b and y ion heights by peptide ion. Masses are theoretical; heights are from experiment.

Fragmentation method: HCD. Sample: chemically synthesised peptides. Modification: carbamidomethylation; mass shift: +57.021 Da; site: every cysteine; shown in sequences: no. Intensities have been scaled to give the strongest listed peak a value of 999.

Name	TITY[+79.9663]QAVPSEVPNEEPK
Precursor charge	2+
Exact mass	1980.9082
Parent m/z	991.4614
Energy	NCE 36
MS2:
147.113 / 20 (y1)
215.139 / 130 (b2)
244.166 / 150 (y2)
316.187 / 70 (b3)
502.251 / 30 (y4)
559.216 / 20 (b4)
616.294 / 20 (y5)
687.275 / 60 (b5)
713.346 / 999 (y6)
758.312 / 80 (b6)
812.415 / 80 (y7)
941.457 / 20 (y8)
1028.490 / 30 (y9)
1125.542 / 879 (y10)
1224.611 / 60 (y11)
1295.648 / 40 (y12)
//

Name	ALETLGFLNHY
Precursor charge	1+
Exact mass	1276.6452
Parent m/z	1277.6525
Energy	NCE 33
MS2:
185.128 / 130 (b2)
314.171 / 110 (b3)
319.140 / 999 (y2)
415.219 / 260 (b4)
433.183 / 849 (y3)
528.303 / 110 (b5)
546.267 / 549 (y4)
585.324 / 370 (b6)
693.336 / 360 (y5)
732.393 / 430 (b7)
750.357 / 859 (y6)
845.477 / 180 (b8)
863.441 / 270 (y7)
959.520 / 100 (b9)
964.489 / 280 (y8)
1093.531 / 120 (y9)
1096.579 / 400 (b10)
1206.615 / 30 (y10)
//

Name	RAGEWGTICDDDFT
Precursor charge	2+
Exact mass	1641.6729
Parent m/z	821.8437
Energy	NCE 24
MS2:
120.066 / 50 (y1)
228.146 / 40 (b2)
267.134 / 340 (y2)
285.167 / 20 (b3)
382.161 / 20 (y3)
414.210 / 260 (b4)
436.225 / 20 (b8^2+)
497.188 / 20 (y4)
516.240 / 50 (b9^2+)
573.753 / 40 (b10^2+)
600.289 / 280 (b5)
612.215 / 30 (y5)
631.267 / 70 (b11^2+)
657.310 / 120 (b6)
688.780 / 589 (b12^2+)
758.358 / 310 (b7)
762.315 / 220 (b13^2+)
772.245 / 220 (y6)
871.442 / 999 (b8)
885.329 / 50 (y7)
986.377 / 20 (y8)
1031.473 / 250 (b9)
1043.399 / 30 (y9)
1146.500 / 130 (b10)
1229.478 / 50 (y10)
1261.527 / 140 (b11)
1358.521 / 30 (y11)
1376.554 / 709 (b12)
1523.622 / 40 (b13)
//

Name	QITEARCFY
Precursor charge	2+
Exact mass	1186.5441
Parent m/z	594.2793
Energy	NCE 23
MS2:
182.081 / 340 (y1)
242.150 / 220 (b2)
329.150 / 130 (y2)
343.198 / 30 (b3)
423.184 / 20 (y6^2+)
430.208 / 30 (b7^2+)
473.708 / 230 (y7^2+)
489.180 / 40 (y3)
503.742 / 140 (b8^2+)
645.281 / 180 (y4)
699.378 / 20 (b6)
716.318 / 330 (y5)
845.361 / 260 (y6)
859.409 / 50 (b7)
946.409 / 999 (y7)
1006.477 / 70 (b8)
1059.493 / 80 (y8)
//

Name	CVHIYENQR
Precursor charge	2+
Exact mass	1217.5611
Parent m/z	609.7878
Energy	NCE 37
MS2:
175.119 / 130 (y1)
260.106 / 40 (b2)
303.178 / 40 (y2)
397.165 / 500 (b3)
417.220 / 150 (y3)
480.238 / 240 (y7^2+)
510.249 / 50 (b4)
546.263 / 130 (y4)
673.313 / 20 (b5)
709.326 / 999 (y5)
802.355 / 20 (b6)
822.410 / 739 (y6)
959.469 / 400 (y7)
//

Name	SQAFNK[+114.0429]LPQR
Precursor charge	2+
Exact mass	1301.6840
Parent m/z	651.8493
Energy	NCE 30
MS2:
175.119 / 120 (y1)
216.098 / 579 (b2)
287.135 / 400 (b3)
303.178 / 30 (y2)
400.230 / 999 (y3)
434.203 / 30 (b4)
435.251 / 30 (y6^2+)
508.785 / 60 (y7^2+)
513.314 / 360 (y4)
544.304 / 60 (y8^2+)
548.246 / 20 (b5)
608.333 / 10 (y9^2+)
755.452 / 230 (y5)
790.384 / 70 (b6)
869.495 / 509 (y6)
903.468 / 100 (b7)
1016.564 / 509 (y7)
1087.601 / 659 (y8)
//

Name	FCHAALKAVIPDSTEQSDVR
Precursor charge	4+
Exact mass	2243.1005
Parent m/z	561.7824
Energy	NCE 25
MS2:
175.119 / 170 (y1)
274.187 / 460 (y2)
302.656 / 70 (y5^2+)
308.106 / 40 (b2)
367.177 / 50 (y6^2+)
389.214 / 120 (y3)
403.558 / 30 (b11^3+)
417.701 / 40 (y7^2+)
441.901 / 90 (b12^3+)
445.165 / 30 (b3)
450.231 / 30 (b8^2+)
470.911 / 40 (b13^3+)
476.246 / 549 (y4)
499.766 / 110 (b9^2+)
556.308 / 470 (b10^2+)
587.240 / 50 (b5)
604.305 / 999 (y5)
662.348 / 280 (b12^2+)
700.324 / 170 (b6)
705.864 / 170 (b13^2+)
708.852 / 30 (y13^2+)
733.348 / 390 (y6)
820.909 / 70 (b15^2+)
828.419 / 50 (b7)
834.395 / 60 (y7)
921.427 / 40 (y8)
998.524 / 80 (b9)
1111.608 / 160 (b10)
//

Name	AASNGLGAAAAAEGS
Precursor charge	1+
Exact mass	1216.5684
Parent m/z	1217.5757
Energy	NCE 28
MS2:
143.081 / 40 (b2)
344.156 / 50 (b4)
401.178 / 110 (b5)
434.188 / 110 (y5)
505.225 / 110 (y6)
514.262 / 250 (b6)
571.283 / 340 (b7)
576.262 / 170 (y7)
642.321 / 709 (b8)
647.299 / 110 (y8)
704.321 / 340 (y9)
713.358 / 989 (b9)
784.395 / 999 (b10)
855.432 / 749 (b11)
874.427 / 160 (y11)
926.469 / 410 (b12)
1055.512 / 340 (b13)
1075.501 / 90 (y13)
1112.533 / 120 (b14)
//

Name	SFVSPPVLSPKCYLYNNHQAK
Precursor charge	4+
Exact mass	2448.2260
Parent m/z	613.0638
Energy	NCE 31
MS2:
147.113 / 40 (y1)
218.150 / 40 (y2)
235.108 / 589 (b2)
334.176 / 110 (b3)
346.208 / 40 (y3)
421.208 / 20 (b4)
437.712 / 20 (y7^2+)
483.267 / 50 (y4)
597.310 / 50 (y5)
644.665 / 220 (y16^3+)
655.801 / 40 (y10^2+)
677.016 / 999 (y17^3+)
706.026 / 70 (y18^3+)
711.353 / 120 (y6)
719.848 / 10 (y11^2+)
768.375 / 150 (y12^2+)
811.891 / 100 (y13^2+)
868.433 / 140 (y14^2+)
869.947 / 30 (b15^2+)
874.417 / 170 (y7)
917.967 / 80 (y15^2+)
966.493 / 659 (y16^2+)
987.501 / 50 (y8)
1015.020 / 100 (y17^2+)
1150.564 / 30 (y9)
1310.595 / 20 (y10)
//

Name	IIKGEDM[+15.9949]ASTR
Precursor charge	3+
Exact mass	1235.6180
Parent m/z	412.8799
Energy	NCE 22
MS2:
227.175 / 110 (b2)
276.167 / 30 (y2)
291.139 / 30 (y5^2+)
328.684 / 30 (b6^2+)
348.653 / 20 (y6^2+)
363.199 / 200 (y3)
402.202 / 90 (b7^2+)
434.236 / 220 (y4)
437.721 / 20 (b8^2+)
441.685 / 10 (y8^2+)
505.732 / 999 (y9^2+)
541.334 / 10 (b5)
562.274 / 729 (y10^2+)
581.271 / 30 (y5)
656.361 / 50 (b6)
803.397 / 20 (b7)
882.362 / 50 (y8)
//